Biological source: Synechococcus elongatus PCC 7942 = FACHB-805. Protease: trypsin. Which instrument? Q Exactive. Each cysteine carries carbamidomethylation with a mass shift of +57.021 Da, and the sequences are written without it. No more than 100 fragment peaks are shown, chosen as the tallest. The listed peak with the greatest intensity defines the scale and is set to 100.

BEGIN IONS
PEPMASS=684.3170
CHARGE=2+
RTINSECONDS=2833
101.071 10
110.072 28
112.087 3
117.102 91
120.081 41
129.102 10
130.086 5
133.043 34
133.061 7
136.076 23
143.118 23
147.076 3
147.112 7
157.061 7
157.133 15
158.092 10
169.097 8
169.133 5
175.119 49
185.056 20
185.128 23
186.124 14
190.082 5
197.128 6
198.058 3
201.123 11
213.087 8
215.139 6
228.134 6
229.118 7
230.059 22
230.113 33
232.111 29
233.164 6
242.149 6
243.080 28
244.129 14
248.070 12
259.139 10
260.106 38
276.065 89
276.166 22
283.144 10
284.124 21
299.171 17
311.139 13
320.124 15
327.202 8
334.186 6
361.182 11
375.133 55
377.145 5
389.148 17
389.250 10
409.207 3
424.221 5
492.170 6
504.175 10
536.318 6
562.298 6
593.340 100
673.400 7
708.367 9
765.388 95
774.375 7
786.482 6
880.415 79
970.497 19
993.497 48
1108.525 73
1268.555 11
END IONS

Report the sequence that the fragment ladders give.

The precursor at m/z 684.3170, charge 2+, has a neutral mass of 1366.619 Da.

y ladder, starting at 19.018 for water plus a proton, read from the C-terminus:
y1 175.119: +156.101 = R
y2 276.166: +101.047 = T
y3 389.250: +113.084 = L/I
y4 536.318: +147.068 = F
y5 593.340: +57.022 = G
y6 708.367: +115.027 = D
y7 765.388: +57.021 = G
y8 880.415: +115.027 = D
y9 993.497: +113.082 = L/I
y10 1108.525: +115.028 = D
y11 1268.555: +160.030 = C(+57.02)
Whole peptide (MH+) minus the last y ion: 99.07 = V

b series, N-terminal end first, starting from the mass of a proton (1.007):
b2 260.106: +259.099 = possibly C(+57.02) + V, or M + Q
b3 375.133: +115.027 = D

The peptide assignment is VCDLDGDGFITR, for which the calculated mass is 1366.619 Da. The masses do not tell L from I, so that choice is not read from the ladders.

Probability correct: 0.99
Assignments: 112.087: imm. R-NH3, 120.081: imm. F, 133.043: imm. C(cam), 158.092: y1-NH3, 175.119: y1, 197.128: int IT-H2O, 201.123: int DL-CO, 215.139: int IT, 229.118: int DL, 232.111: a2, 248.070: int CD-CO, 259.139: y2-NH3, 260.106: b2, 276.065: int CD, 276.166: y2, 320.124: int DGF, 375.133: b3, 377.145: int GDGF, 389.148: int CDL, 389.250: y3, 504.175: int CDLD, 536.318: y4, 593.340: y5, 708.367: y6, 765.388: y7, 880.415: y8, 993.497: y9, 1108.525: y10, 1268.555: y11